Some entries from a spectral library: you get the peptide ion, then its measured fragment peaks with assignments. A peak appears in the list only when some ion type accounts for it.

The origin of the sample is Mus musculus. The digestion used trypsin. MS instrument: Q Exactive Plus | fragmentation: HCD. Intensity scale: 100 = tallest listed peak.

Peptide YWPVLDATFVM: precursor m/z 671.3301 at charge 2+
* 104.053,17 immonium M
* 120.081,100 immonium F
* 136.076,42 immonium Y
* 150.058,30 y1
* 159.091,16 immonium W
* 169.133,11 int PV-CO
* 197.128,16 int PV
* 219.149,7 int FV-CO
* 247.144,4 int FV
* 249.126,24 y2
* 310.212,8 int PVL
* 322.155,24 a2
* 350.150,18 b2
* 425.240,30 int PVLD
* 447.200,4 b3
* 496.276,7 int PVLDA
* 546.266,4 b4
* 597.320,6 int PVLDAT
* 659.358,5 b5
* 928.461,6 b8-H2O
Assignment confidence: near certain

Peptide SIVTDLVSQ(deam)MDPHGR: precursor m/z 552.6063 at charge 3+
* 173.128,100 a2
* 175.119,28 y1
* 183.113,12 b2-H2O
* 201.123,52 b2
* 298.138,11 int VTD-H2O
* 316.149,22 int VTD
* 330.166,15 int TDL
* 401.240,11 b4
* 429.234,12 int IVTD
* 466.252,72 y4
* 841.357,11 y7
* 928.392,46 y8
* 1027.464,16 y9
Assignment confidence: near certain